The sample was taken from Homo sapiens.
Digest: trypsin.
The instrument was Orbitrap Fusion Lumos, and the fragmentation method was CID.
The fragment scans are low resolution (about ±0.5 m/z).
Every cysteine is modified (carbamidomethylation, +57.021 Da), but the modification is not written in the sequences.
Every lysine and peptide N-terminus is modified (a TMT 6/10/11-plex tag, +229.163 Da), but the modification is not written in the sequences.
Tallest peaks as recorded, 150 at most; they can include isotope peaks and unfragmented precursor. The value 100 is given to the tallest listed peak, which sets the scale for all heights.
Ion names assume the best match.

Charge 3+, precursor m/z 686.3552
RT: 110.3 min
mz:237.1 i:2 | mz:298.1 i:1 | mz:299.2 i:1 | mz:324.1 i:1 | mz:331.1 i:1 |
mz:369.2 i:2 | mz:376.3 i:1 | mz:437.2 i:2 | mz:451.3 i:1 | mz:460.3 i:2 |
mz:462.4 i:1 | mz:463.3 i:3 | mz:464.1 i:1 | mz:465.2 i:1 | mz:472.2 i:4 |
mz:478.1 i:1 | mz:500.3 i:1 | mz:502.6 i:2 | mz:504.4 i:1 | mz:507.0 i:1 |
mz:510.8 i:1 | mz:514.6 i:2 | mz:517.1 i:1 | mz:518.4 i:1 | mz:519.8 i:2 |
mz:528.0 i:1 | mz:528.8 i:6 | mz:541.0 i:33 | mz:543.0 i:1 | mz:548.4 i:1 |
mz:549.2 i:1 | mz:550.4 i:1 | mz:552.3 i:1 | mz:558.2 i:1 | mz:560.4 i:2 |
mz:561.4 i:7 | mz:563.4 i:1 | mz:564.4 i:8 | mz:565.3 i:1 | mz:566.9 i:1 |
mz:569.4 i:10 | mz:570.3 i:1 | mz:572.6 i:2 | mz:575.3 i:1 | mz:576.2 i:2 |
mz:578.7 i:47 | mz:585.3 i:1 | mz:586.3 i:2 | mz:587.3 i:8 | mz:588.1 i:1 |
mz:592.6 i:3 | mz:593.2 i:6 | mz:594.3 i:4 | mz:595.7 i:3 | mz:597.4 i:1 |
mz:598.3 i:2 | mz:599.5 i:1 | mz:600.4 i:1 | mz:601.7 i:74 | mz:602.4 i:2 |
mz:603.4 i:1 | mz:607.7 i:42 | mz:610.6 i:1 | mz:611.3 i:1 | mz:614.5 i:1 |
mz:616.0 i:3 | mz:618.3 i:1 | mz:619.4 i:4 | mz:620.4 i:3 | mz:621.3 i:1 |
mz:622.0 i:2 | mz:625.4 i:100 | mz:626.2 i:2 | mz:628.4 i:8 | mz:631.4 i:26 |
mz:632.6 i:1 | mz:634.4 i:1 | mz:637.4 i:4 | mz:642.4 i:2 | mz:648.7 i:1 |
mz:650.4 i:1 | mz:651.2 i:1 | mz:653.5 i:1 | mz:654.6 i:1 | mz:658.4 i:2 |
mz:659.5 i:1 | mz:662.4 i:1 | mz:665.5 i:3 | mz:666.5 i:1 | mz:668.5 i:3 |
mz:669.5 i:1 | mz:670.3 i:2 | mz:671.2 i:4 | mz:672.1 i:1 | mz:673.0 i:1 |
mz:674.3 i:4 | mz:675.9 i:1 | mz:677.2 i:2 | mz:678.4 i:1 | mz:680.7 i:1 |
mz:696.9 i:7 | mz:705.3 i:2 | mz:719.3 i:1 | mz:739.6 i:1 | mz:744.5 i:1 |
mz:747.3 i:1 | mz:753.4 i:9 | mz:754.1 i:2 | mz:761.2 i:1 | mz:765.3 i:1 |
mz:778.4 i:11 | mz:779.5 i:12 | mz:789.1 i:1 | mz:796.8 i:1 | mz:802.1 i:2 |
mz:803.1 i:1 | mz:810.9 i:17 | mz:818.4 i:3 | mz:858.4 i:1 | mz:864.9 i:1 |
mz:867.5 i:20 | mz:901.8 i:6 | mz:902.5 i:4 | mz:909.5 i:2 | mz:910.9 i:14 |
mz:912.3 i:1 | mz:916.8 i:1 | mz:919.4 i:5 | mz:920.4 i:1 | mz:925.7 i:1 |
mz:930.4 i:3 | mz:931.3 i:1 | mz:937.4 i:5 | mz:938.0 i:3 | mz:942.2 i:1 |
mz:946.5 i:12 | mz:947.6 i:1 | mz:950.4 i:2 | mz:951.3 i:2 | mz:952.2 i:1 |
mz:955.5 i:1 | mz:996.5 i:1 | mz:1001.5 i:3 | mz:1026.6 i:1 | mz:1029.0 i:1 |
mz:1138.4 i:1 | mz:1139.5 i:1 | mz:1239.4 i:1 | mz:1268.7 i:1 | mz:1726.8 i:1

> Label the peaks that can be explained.
665.5: y(6)
930.4: y(9) +GAH
1001.5: y(10) +A
460.3: b(2) +ET
705.3: b(5) +SSA
818.4: b(6) +L
919.4: b(7) +T
528.8: b(8)^2 +H
564.4: b(9)^2 +A
628.4: b(11)^2 +GA
696.9: b(12)^2 +H
753.4: b(13)^2 +L
810.9: b(14)^2 +D
541.0: b(14)^3
867.5: b(15)^2 +L
578.7: b(15)^3
910.9: b(16)^2 +S
607.7: b(16)^3
946.5: b(17)^2 +A
631.4: b(17)^3
619.4: b(11)-H2O^2
601.7: b(16)-H2O^3
625.4: b(17)-H2O^3
666.5: y(6) M+1
920.4: b(7) M+1
931.3: y(9) M+1

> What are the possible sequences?
ETSSALTHAGAHLDLSAF (secure)

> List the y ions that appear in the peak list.
y6, y9 and y10.

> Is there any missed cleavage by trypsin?
No missed sites.

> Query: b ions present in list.
b2, b5, b6, b7, b8, b9, b11, b12, b13, b14, b15, b16 and b17.

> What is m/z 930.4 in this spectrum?
m/z 930.4 = y(9); the last 9 residues (GAHLDLSAF), charge 1+.